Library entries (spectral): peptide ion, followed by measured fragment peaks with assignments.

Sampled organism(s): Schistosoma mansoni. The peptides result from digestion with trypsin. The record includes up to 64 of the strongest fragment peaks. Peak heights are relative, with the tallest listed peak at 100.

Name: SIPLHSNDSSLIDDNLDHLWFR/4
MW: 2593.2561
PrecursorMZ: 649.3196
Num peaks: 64
183.11 72 b2-H2O
183.15 11
185.13 16
185.16 14
200.14 25
201.12 66 b2
228.13 12
229.12 31
233.16 12
244.09 22
251.10 17
257.16 12
258.14 31
272.18 20
275.17 15
322.19 14 y2
325.15 18
390.20 15
430.17 14
454.20 14
487.32 18
508.27 43 y3
518.29 31
586.39 14
589.81 11
621.35 34 y4
627.35 12
633.32 30
640.27 25
646.33 13
664.30 13 internal-PLHSND
665.32 13
706.44 27
720.32 16
732.39 27
740.43 18
752.37 11
753.36 14
758.41 92 y5
790.48 39
794.38 19
820.36 26
823.41 16
824.40 20
838.37 22
847.41 62
873.43 57 y6
904.44 14
905.51 36
933.45 15 b9-H2O
951.45 19 b9
977.46 11
986.52 17 y7
994.48 100
1068.57 27
1100.56 31 y8
1107.57 45
1178.60 47
1183.60 21
1215.58 27 y9
1296.73 14
1297.73 14
1330.61 88 y10
1443.70 45 y11
Estimated probability: 99%

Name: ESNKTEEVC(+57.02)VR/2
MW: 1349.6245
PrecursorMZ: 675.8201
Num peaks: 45
102.06 2 a1
129.10 24
133.04 1 imm C(cam)
147.11 1
158.09 1 y1-NH3
171.08 2
175.12 8 y1
199.07 3 b2-H2O
209.09 4
226.12 17
243.15 5 internal-NK
260.11 1 internal-VC(+57.02)
274.19 3 y2
295.10 3
295.14 2
313.11 2 b3-H2O
313.15 3
323.13 1
401.20 2
401.23 1
417.19 3 y3-NH3
424.18 5
434.22 6 y3
441.21 2 b4-H2O
507.22 2
524.25 1
533.29 13 y4
542.26 2 b5-H2O
560.27 2 b5
644.32 2 y5-H2O
662.33 19 y5
750.23 1
773.36 2 y6-H2O
791.37 49 y6
811.67 1
811.76 1
848.39 3
874.41 10 y7-H2O
876.40 2
892.42 100 y7
894.42 1
1020.51 11 y8
1105.07 1
1134.56 1 y9
1333.62 2
Estimated probability: 99%